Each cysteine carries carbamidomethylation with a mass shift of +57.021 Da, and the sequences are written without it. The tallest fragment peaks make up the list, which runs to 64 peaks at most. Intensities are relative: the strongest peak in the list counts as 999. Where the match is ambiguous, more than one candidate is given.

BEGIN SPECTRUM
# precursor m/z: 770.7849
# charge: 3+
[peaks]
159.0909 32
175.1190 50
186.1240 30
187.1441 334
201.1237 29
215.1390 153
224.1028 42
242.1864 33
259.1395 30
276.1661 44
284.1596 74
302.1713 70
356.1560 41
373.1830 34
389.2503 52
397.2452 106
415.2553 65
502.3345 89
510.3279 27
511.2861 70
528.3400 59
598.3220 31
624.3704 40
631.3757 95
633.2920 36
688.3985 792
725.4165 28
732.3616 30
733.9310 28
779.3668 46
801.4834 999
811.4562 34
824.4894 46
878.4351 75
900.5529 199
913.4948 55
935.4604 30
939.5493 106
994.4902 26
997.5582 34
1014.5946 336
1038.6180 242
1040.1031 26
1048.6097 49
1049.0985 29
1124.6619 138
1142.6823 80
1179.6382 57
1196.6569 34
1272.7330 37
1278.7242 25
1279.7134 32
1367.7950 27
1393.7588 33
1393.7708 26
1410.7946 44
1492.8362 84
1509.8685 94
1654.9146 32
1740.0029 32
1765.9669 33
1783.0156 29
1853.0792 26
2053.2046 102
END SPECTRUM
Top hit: TLSIIKPDAVSK[Carbamyl]NVIGEILTR, fairly high, 90%
PTMs: carbamylation on K12; Theoretical neutral mass: 2309.3318 Da; Precursor error: +0.4 ppm; Share of listed intensity explained: 77%; Cleavages seen: 16 of 20; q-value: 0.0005; Organism: Pseudomonas aeruginosa; Observed mass: 2309.333 Da
Fragment annotation: 801.48 is y7, 688.40 is y6, 1014.59 is y9, 187.14 is a2, 1038.62 is b10, 900.55 is y8, 215.14 is b2, 939.55 is b9, 397.25 is b4-H2O, 631.38 is y5, 1509.87 is b14, 502.33 is y4, 1492.84 is b14-NH3, 284.16 is b3-H2O, 302.17 is b3, 415.26 is b4, 528.34 is b5, 389.25 is y3, 175.12 is y1, 1048.61 is y19^2+, 276.17 is y2, 1410.79 is b13, 1272.73 is y11, 373.18 is internal-SK[Carbamyl]N, 1765.97 is y16-NH3, 242.19 is internal-IK, 1654.91 is y15, 186.12 is y3-H2O^2+, 259.14 is y2-NH3, 1783.02 is y16, 201.12 is internal-LS, 510.33 is b5-H2O, 1040.10 is y19-NH3^2+, 1393.77 is b13-NH3

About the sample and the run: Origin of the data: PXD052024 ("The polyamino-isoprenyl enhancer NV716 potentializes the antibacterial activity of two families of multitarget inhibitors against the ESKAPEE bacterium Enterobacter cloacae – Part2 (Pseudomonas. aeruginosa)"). Organism(s): Pseudomonas aeruginosa BWHPSA046. Experimental condition: strain: PAO1; material: total cell lysate; extract: streptavidin enrichment of desthiobiotin-clicked proteins. Enzymatic digestion was performed using trypsin. MS instrument: Q Exactive Plus. Charge deconvolution was applied to those fragments whose charge was readable.